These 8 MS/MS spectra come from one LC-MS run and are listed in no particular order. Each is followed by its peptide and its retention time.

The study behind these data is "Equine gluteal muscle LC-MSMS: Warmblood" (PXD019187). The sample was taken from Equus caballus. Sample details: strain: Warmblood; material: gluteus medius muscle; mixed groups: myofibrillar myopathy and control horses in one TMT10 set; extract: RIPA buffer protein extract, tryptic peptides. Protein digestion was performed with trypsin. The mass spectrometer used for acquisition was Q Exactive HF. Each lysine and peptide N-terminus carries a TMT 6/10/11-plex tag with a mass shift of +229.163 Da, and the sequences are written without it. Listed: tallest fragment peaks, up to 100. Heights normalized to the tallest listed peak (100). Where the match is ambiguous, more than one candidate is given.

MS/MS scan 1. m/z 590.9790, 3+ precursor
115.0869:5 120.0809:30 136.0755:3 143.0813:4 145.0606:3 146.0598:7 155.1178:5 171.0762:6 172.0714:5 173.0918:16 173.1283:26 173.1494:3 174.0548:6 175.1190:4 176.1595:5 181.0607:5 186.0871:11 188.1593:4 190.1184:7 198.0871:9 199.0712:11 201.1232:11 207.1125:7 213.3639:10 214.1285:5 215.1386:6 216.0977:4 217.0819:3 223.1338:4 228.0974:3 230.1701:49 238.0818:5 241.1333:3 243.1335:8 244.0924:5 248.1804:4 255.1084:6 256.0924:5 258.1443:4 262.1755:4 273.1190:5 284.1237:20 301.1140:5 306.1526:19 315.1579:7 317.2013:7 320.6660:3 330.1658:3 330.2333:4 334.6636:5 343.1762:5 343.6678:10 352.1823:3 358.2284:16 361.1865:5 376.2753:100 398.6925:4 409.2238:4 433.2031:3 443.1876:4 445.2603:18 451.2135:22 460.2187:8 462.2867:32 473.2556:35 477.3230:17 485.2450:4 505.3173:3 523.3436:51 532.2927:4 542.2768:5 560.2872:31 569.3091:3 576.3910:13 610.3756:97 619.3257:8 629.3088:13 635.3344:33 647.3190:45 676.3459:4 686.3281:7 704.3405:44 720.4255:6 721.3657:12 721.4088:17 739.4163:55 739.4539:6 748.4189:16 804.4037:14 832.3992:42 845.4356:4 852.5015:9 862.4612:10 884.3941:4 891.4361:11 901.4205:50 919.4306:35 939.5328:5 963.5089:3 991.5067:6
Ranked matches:
* QDSSGQSLESFK [99%]
Explained peaks: 120.0809: immonium F | 145.0606: internal-SG | 173.1283: internal-SL-CO | 186.0871: internal-GQ | 198.0871: internal-QS-H2O | 199.0712: internal-ES-H2O | 201.1232: internal-SL | 215.1386: internal-LE-CO | 216.0977: internal-QS | 217.0819: internal-ES | 230.1701: intact tag | 243.1335: internal-LE | 255.1084: internal-SGQ-H2O | 262.1755: y2++ | 273.1190: internal-SGQ | 330.1658: internal-SLE | 330.2333: a1 | 358.2284: b1 | 376.2753: y1 | 445.2603: a2 | 473.2556: b2 | 523.3436: y2 | 532.2927: a3 | 542.2768: b3-H2O | 560.2872: b3 | 610.3756: y3 | 619.3257: a4 | 629.3088: b4-H2O | 647.3190: b4 | 676.3459: a5 | 686.3281: b5-H2O | 704.3405: b5 | 721.4088: y4-H2O | 739.4163: y4 | 804.4037: a6 | 832.3992: b6 | 852.5015: y5 | 891.4361: a7 | 901.4205: b7-H2O | 919.4306: b7 | 939.5328: y6
RT (min): 55.1

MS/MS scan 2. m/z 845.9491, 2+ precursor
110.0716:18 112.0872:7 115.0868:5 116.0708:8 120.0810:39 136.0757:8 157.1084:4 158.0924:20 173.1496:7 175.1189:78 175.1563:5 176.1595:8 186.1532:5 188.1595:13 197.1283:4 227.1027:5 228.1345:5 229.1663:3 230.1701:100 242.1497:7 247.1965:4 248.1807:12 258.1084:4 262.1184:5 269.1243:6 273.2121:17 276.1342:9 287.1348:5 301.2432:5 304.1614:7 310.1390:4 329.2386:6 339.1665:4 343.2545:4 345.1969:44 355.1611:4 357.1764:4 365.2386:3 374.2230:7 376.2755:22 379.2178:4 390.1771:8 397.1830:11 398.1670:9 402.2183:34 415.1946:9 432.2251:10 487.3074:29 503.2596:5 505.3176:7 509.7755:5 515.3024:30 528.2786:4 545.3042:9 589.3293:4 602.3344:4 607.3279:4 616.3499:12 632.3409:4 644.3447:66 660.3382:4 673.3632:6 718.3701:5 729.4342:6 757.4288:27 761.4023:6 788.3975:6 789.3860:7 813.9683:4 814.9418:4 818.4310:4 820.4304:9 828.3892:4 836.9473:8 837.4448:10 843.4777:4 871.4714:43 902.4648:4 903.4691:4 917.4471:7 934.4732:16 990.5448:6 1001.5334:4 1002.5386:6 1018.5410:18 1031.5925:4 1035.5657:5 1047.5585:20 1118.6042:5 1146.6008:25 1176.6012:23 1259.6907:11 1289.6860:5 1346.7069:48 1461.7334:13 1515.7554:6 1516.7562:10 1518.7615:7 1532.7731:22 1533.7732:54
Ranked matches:
* DGIEINFQIQER [99%]
Explained peaks: 112.0872: immonium R-NH3 | 120.0810: immonium F | 157.1084: y1-H2O | 158.0924: y1-NH3 | 175.1189: y1 | 228.1345: internal-IN | 230.1701: intact tag | 242.1497: internal-QI | 258.1084: internal-QE | 262.1184: internal-NF | 276.1342: internal-FQ | 287.1348: y2-NH3 | 304.1614: y2 | 339.1665: internal-EIN-H2O | 345.1969: b1 | 357.1764: internal-EIN | 374.2230: a2 | 390.1771: internal-NFQ | 402.2183: b2 | 415.1946: y3-NH3 | 487.3074: a3 | 503.2596: internal-INFQ | 515.3024: b3 | 528.2786: y4-NH3 | 545.3042: y4 | 616.3499: a4 | 644.3447: b4 | 673.3632: y5 | 729.4342: a5 | 757.4288: b5 | 820.4304: y6 | 836.9473: prec-H2O++ | 837.4448: prec-NH3++ | 843.4777: a6 | 871.4714: b6 | 917.4471: y7-NH3 | 934.4732: y7 | 990.5448: a7 | 1018.5410: b7 | 1047.5585: y8 | 1118.6042: a8 | 1146.6008: b8 | 1176.6012: y9 | 1259.6907: b9 | 1289.6860: y10 | 1346.7069: y11
RT (min): 72.2

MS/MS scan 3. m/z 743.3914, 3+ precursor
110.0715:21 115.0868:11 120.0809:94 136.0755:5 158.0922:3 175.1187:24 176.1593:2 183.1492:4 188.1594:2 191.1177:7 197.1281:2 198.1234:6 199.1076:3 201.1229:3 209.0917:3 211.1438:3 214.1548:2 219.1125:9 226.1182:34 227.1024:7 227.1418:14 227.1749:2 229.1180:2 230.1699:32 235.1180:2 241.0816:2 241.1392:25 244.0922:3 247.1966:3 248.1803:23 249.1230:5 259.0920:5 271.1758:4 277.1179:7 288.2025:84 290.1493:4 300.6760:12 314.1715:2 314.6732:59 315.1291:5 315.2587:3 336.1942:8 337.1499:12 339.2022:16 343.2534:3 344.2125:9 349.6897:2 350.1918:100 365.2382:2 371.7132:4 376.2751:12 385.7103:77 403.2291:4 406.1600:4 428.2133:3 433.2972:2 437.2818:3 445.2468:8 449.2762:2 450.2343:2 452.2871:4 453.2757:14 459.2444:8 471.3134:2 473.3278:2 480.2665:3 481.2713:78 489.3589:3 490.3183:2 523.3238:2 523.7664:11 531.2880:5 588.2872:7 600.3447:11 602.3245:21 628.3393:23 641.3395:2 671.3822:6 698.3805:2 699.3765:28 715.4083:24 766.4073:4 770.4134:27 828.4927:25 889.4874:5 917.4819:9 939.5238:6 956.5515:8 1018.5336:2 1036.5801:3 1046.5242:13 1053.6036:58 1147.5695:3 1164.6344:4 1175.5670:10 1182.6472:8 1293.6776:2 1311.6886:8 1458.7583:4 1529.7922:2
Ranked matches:
* GGHFAAFEEPQLLAQDIR [99%]
Explained peaks: 110.0715: immonium H | 120.0809: immonium F | 158.0922: y1-NH3 | 175.1187: y1 | 191.1177: internal-FA-CO | 198.1234: internal-PQ-CO | 199.1076: internal-EP-CO | 201.1229: internal-DI-CO | 209.0917: internal-EP-H2O | 219.1125: internal-FA | 226.1182: internal-PQ | 227.1024: internal-EP | 227.1749: internal-LL | 229.1180: internal-DI | 230.1699: intact tag | 241.0816: internal-EE-H2O | 241.1392: b3++ | 244.0922: internal-QD | 249.1230: internal-FE-CO | 259.0920: internal-EE | 271.1758: y2-NH3 | 277.1179: internal-FE | 288.2025: y2 | 290.1493: internal-FAA | 314.6732: b4++ | 315.1291: internal-AQD | 339.2022: internal-PQL | 344.2125: b2 | 350.1918: b5++ | 385.7103: b6++ | 403.2291: y3 | 406.1600: internal-FEE | 428.2133: internal-LAQD | 450.2343: b7-H2O++ | 452.2871: internal-PQLL | 453.2757: a3 | 459.2444: b7++ | 481.2713: b3 | 523.3238: internal-PQLLA | 523.7664: b8++ | 531.2880: y4 | 588.2872: b9++ | 600.3447: a4 | 602.3245: y5 | 628.3393: b4 | 671.3822: a5 | 698.3805: y6-NH3 | 699.3765: b5 | 715.4083: y6 | 770.4134: b6 | 828.4927: y7 | 889.4874: a7 | 917.4819: b7 | 939.5238: y8-NH3 | 956.5515: y8 | 1018.5336: b17-H2O++ | 1036.5801: y9-NH3 | 1046.5242: b8 | 1053.6036: y9 | 1147.5695: a9 | 1164.6344: y10-H2O | 1175.5670: b9 | 1182.6472: y10 | 1293.6776: y11-H2O | 1311.6886: y11 | 1458.7583: y12 | 1529.7922: y13
RT (min): 73.8

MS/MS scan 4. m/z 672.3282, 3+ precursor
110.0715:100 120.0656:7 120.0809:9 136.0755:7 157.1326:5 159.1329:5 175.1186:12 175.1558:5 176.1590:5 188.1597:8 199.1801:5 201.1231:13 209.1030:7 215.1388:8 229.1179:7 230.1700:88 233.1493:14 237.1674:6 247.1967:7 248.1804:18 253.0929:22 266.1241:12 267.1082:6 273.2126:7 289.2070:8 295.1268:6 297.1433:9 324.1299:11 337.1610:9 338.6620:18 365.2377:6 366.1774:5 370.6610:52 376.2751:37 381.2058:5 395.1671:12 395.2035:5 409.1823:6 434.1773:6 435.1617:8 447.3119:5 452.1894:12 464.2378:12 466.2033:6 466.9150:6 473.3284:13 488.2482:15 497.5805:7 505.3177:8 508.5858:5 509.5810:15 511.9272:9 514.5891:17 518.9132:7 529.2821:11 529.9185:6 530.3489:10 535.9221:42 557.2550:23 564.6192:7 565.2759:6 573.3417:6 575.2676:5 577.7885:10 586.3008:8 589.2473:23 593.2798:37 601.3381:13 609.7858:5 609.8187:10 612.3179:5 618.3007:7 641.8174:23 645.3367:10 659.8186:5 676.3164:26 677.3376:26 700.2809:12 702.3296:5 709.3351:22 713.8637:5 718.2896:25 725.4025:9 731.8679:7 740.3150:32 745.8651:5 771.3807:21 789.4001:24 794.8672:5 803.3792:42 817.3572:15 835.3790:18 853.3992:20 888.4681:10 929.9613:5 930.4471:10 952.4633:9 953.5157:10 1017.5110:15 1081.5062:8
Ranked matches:
* SM(ox)EM(ox)LVEHQAHDILT [99%]
Explained peaks: 110.0715: immonium H | 120.0656: y1 | 215.1388: y2-H2O | 230.1700: intact tag | 233.1493: y2 | 289.2070: a1 | 324.1299: internal-AHD | 337.1610: internal-HQA | 366.1774: internal-VEH | 395.1671: internal-EHQ | 452.1894: internal-QAHD | 464.2378: b2 | 466.2033: internal-EHQA | 529.2821: b3-CH4SO | 575.2676: b3-H2O | 593.2798: b3 | 609.7858: b8++ | 676.3164: b4-CH4SO | 709.3351: b10++ | 740.3150: b4 | 789.4001: b5-CH4SO | 835.3790: b12++ | 853.3992: b5 | 888.4681: b6-CH4SO | 952.4633: b6 | 1017.5110: b7-CH4SO | 1081.5062: b7
RT (min): 54.8

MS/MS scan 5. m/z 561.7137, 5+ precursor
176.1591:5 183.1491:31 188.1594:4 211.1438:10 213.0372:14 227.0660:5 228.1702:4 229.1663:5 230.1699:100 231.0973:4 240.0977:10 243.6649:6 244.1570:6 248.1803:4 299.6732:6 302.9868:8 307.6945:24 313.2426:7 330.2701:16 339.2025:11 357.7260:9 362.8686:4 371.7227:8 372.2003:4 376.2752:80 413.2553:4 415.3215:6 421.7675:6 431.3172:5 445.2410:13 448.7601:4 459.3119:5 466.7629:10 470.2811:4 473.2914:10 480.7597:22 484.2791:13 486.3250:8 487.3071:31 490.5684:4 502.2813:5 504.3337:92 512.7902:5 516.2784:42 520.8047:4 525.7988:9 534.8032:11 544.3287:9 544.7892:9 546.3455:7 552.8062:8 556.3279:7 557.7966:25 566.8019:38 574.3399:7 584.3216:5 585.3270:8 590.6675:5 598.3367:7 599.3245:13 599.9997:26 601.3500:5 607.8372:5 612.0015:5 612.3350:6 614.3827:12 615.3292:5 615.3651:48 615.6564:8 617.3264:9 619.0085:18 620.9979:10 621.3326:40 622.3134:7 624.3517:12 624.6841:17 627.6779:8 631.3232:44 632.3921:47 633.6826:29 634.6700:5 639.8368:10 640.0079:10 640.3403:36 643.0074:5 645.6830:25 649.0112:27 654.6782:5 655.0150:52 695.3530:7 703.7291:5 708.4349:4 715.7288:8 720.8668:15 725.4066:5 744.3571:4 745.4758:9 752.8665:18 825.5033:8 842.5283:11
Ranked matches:
* IRDQM(ox)AATEQDKTPLQQK [99%]
Explained peaks: 183.1491: internal-PL-CO | 211.1438: internal-PL | 230.1699: intact tag | 231.0973: internal-TE | 244.1570: y2-NH3++ | 307.6945: b3++ | 339.2025: internal-PLQ | 371.7227: b4++ | 376.2752: y1 | 413.2553: y5-NH3++ | 421.7675: y5++ | 431.3172: internal-KT-CO | 445.2410: b5++ | 459.3119: internal-KT | 473.2914: internal-DK | 480.7597: b6++ | 486.3250: y2-H2O | 487.3071: y2-NH3 | 504.3337: y2 | 516.2784: b7++ | 556.3279: internal-DKT-H2O | 557.7966: b8-H2O++ | 566.8019: b8++ | 574.3399: internal-DKT | 601.3500: internal-QDK | 614.3827: b3 | 615.3651: y3-NH3 | 621.3326: b12+++ | 622.3134: b9-H2O++ | 631.3232: b9++ | 632.3921: y3 | 655.0150: b13+++ | 695.3530: b10++ | 708.4349: y8++ | 725.4066: b4-NH3 | 744.3571: b11-NH3++ | 745.4758: y4 | 752.8665: b11++ | 825.5033: y5-NH3 | 842.5283: y5
RT (min): 43.2

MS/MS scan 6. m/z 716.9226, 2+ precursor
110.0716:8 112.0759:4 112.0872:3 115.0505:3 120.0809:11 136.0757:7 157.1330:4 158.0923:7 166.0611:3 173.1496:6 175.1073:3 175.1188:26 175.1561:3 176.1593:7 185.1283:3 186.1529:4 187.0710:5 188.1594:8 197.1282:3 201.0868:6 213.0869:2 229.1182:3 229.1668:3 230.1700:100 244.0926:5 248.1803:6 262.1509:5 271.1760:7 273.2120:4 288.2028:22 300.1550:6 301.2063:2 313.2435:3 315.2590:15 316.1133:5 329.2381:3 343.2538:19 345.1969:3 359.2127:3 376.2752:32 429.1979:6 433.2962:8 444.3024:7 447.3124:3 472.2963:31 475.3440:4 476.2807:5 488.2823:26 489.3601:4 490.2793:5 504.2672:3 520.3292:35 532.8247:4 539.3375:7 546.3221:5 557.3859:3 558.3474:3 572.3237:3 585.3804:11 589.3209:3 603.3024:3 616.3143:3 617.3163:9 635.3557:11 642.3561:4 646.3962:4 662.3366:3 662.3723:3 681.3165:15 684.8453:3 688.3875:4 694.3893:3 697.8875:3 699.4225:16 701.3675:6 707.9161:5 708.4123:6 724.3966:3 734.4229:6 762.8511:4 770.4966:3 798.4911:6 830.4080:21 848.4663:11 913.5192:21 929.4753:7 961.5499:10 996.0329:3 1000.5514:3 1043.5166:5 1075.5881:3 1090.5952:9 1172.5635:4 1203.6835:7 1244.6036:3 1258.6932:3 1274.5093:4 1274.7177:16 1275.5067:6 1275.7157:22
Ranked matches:
* LELNVDSGK [99%]
Explained peaks: 230.1700: intact tag | 315.2590: a1 | 343.2538: b1 | 376.2752: y1 | 433.2962: y2 | 444.3024: a2 | 472.2963: b2 | 520.3292: y3 | 557.3859: a3 | 585.3804: b3 | 635.3557: y4 | 699.4225: b4 | 707.9161: prec-H2O++ | 708.4123: prec-NH3++ | 734.4229: y5 | 770.4966: a5 | 798.4911: b5 | 848.4663: y6 | 913.5192: b6 | 961.5499: y7 | 1000.5514: b7 | 1090.5952: y8
RT (min): 60.3

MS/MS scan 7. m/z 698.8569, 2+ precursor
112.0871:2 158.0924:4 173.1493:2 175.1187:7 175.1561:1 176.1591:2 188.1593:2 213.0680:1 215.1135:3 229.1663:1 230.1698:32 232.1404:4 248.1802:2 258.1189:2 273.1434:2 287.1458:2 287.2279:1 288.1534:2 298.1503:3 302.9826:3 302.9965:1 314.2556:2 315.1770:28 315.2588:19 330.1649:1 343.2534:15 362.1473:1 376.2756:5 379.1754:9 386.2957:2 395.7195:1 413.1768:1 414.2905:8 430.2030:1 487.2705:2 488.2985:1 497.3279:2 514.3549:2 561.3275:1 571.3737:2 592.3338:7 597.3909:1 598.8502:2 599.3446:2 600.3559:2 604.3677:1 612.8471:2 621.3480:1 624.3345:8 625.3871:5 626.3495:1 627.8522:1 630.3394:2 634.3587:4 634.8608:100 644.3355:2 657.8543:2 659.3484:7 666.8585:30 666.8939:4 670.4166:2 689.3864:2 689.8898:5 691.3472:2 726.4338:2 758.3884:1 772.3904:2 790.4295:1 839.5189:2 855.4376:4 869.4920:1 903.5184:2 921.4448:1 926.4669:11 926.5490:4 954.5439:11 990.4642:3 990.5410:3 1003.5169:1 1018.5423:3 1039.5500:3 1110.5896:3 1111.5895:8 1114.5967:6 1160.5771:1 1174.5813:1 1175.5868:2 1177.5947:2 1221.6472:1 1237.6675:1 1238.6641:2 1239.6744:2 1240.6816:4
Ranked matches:
* IAM(ox)QTLDM(ox)GR [99%]
Explained peaks: 112.0871: immonium R-NH3 | 158.0924: y1-NH3 | 175.1187: y1 | 215.1135: y2-NH3 | 230.1698: intact tag | 232.1404: y2 | 315.1770: y3-CH4SO | 315.2588: a1 | 343.2534: b1 | 362.1473: y3-NH3 | 379.1754: y3 | 386.2957: a2 | 414.2905: b2 | 430.2030: y4-CH4SO | 497.3279: b3-CH4SO | 561.3275: b3 | 625.3871: b4-CH4SO | 644.3355: y6-CH4SO | 666.8585: prec-CH4SO++ | 689.3864: b4 | 726.4338: b5-CH4SO | 772.3904: y7-CH4SO | 790.4295: b5 | 839.5189: b6-CH4SO | 903.5184: b6 | 954.5439: b7-CH4SO | 990.4642: y9-CH4SO | 990.5410: a7 | 1018.5423: b7
RT (min): 42.8

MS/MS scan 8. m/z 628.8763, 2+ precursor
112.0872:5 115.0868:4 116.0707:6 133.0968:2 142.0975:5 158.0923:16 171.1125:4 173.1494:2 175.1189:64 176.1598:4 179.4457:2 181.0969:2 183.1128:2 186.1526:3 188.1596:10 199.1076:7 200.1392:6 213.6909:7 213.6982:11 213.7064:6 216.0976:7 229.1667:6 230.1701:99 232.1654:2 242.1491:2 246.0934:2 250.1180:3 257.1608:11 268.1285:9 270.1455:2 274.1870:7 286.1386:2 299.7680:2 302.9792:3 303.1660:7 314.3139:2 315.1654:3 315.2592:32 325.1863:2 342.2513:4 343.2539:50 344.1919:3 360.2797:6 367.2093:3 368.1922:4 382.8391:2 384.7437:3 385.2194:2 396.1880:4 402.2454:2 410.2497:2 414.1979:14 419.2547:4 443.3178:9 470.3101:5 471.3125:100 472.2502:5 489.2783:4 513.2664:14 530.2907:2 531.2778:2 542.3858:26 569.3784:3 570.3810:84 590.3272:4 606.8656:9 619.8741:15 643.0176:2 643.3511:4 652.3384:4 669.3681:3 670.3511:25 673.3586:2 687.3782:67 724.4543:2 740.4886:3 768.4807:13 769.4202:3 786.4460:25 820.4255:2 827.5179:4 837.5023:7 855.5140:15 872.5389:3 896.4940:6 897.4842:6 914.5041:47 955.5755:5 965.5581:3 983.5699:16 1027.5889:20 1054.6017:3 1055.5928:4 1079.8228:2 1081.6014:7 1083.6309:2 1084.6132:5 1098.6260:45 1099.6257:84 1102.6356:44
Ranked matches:
* LQVPTSQVR [99%]
Explained peaks: 112.0872: immonium R-NH3 | 158.0923: y1-NH3 | 171.1125: internal-PT-CO | 175.1189: y1 | 181.0969: internal-PT-H2O | 199.1076: internal-PT | 216.0976: internal-SQ | 230.1701: intact tag | 257.1608: y2-NH3 | 268.1285: internal-PTS-H2O | 274.1870: y2 | 286.1386: internal-PTS | 315.1654: internal-SQV | 315.2592: a1 | 325.1863: internal-QVP | 343.2539: b1 | 344.1919: y6++ | 385.2194: y3-NH3 | 402.2454: y3 | 414.1979: internal-PTSQ | 443.3178: a2 | 471.3125: b2 | 472.2502: y4-NH3 | 489.2783: y4 | 513.2664: internal-PTSQV | 542.3858: a3 | 570.3810: b3 | 590.3272: y5 | 619.8741: prec-H2O++ | 669.3681: y6-H2O | 670.3511: y6-NH3 | 687.3782: y6 | 740.4886: a5 | 768.4807: b5 | 769.4202: y7-NH3 | 786.4460: y7 | 827.5179: a6 | 837.5023: b6-H2O | 855.5140: b6 | 896.4940: y8-H2O | 897.4842: y8-NH3 | 914.5041: y8 | 955.5755: a7 | 965.5581: b7-H2O | 983.5699: b7
RT (min): 47.7